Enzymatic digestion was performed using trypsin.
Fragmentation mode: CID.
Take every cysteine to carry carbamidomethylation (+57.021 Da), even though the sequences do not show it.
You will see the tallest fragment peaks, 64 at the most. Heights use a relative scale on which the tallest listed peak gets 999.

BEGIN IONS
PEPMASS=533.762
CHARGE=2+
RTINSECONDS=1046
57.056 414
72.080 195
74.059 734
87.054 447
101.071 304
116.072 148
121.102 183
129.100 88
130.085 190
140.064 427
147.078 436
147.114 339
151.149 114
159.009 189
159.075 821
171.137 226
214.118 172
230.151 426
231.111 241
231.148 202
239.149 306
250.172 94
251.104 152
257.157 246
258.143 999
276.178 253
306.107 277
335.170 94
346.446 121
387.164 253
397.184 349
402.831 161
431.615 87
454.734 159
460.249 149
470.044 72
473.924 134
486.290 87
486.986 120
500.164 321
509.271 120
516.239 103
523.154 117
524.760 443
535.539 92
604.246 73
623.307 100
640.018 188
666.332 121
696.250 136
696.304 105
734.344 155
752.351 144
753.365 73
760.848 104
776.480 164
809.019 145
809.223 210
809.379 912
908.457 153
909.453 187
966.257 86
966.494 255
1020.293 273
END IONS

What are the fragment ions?
y1 147.114
y5 509.271
y6 623.307
y7 752.351
y8 809.379
y9 908.457
y9^2 454.734
b2 159.075
b3 258.143
y1-NH3 130.085
y7-H2O 734.344
a1 74.059
a3 230.151
precursor-H2O^2 524.760
int(GVG) 214.118
imm V 72.080
imm N 87.054

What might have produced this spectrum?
{"TGVGENYGAAK": "99%"}